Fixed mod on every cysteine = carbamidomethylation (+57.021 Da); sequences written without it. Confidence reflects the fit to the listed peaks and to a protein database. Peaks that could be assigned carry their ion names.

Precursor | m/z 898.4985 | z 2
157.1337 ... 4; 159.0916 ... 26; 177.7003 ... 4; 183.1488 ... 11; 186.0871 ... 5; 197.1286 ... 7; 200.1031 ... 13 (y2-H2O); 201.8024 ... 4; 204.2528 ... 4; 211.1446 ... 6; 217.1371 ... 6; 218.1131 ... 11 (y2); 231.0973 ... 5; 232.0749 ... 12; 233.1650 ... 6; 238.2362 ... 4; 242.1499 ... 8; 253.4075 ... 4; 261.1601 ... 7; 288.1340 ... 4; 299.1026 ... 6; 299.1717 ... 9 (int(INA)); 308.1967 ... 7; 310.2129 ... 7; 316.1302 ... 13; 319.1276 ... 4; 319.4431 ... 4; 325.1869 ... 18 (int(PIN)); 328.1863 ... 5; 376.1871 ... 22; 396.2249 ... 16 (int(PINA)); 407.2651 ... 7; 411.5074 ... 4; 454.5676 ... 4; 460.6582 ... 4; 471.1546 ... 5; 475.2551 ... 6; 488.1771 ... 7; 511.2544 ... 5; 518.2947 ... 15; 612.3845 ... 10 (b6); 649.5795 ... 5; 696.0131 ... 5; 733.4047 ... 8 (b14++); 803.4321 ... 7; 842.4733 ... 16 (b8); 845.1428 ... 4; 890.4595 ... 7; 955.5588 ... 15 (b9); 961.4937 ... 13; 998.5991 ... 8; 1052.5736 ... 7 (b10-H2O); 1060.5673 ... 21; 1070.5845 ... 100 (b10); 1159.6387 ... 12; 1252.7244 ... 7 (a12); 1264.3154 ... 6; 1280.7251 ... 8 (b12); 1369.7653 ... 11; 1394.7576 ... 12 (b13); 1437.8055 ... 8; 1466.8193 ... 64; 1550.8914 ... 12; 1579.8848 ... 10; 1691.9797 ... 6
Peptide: GSRVIVTEIDPINALQA
Probability: 0.99
Elemental formula: C78H134N22O26
Theoretical neutral mass: 1794.9840 Da
Error: -0.8 ppm
Intensity explained: 36%
Bond coverage: 8 of 16
Protein's organism: Caenorhabditis elegans
Observed mass: 1794.982 Da
Termini: one end was not made by the enzyme
Stretches of unproven order: G1-V6, T7-E8, P11-I12, Q16-A17

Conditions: This one is from Caenorhabditis elegans. Conditions of this sample: strain: syp-4::ha(ie29); gfp::cosa-1(meIs8); genotype: HA-tagged SYP-4, GFP-tagged COSA-1; material: meiotic nuclei from germline; time: young adult (48 hours after L1); medium: peptone-enriched nematode growth medium with E. coli OP50; treatment: bait: anti-HA antibody (SYP-4::HA); extract: anti-HA immunoprecipitation, in-gel digestion. Enzymatic digestion was performed using chymotrypsin.